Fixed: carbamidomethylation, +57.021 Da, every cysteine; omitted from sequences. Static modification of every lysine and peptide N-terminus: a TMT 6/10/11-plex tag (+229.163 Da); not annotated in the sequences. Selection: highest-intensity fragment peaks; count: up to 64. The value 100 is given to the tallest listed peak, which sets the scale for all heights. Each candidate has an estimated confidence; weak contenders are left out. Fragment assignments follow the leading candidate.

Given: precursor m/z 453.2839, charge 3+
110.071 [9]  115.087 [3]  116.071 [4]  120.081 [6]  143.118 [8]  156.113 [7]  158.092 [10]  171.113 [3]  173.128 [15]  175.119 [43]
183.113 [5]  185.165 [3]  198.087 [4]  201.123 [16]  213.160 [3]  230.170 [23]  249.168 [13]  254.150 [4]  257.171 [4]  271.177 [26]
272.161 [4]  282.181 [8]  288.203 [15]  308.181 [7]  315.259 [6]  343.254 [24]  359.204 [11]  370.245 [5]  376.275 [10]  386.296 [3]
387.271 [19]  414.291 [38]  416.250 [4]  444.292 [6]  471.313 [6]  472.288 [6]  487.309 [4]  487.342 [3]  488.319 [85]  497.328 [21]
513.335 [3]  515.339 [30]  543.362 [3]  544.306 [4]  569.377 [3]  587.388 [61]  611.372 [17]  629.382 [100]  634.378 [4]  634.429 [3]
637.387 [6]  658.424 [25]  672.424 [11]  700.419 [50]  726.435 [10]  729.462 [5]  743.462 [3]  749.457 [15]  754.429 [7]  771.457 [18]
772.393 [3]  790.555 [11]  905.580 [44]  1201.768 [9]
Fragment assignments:
143.118  internal-AV-CO
158.092  y1-NH3
171.113  internal-AV
173.128  internal-VT-CO
175.119  y1
183.113  internal-VT-H2O
185.165  internal-VL-CO
201.123  internal-VT
213.160  internal-VL
230.170  cleaved tag
254.150  internal-AVT-H2O
271.177  y2-NH3
272.161  internal-AVT
288.203  y2
315.259  a1
343.254  b1
370.245  y3-NH3
386.296  a2
387.271  y3
414.291  b2
487.342  a3
488.319  y4
497.328  b3-H2O
515.339  b3
569.377  y5-H2O
587.388  y5
611.372  b4-H2O
629.382  b4
658.424  y6
672.424  a5
700.419  b5
729.462  y7
743.462  a6
754.429  b6-NH3
771.457  b6
Proposed sequence: LATNAAVTVLR
Confidence: 0.99
Lower-ranked matches: none
Mods: only the fixed ones | Formula: C57[13C]4H109N16[15N]O17 | Calculated monoisotopic mass: 1356.8292 Da | Matched intensity: 76% | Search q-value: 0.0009 | Protein match: T-complex protein 1 subunit theta (CCT8, P50990) | Species: Homo sapiens | Order not shown by the fragments: none

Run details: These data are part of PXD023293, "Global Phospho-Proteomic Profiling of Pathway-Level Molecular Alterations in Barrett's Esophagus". Organism(s): Homo sapiens. Recorded for this sample: material: esophageal biopsy; multiplexed: Barrett's esophagus, paired adjacent normal and non-Barrett's control biopsies. The proteins had been digested by trypsin. Measured on Q Exactive HF-X. Fragment peaks have been charge-reduced to 1+ wherever their charge could be determined.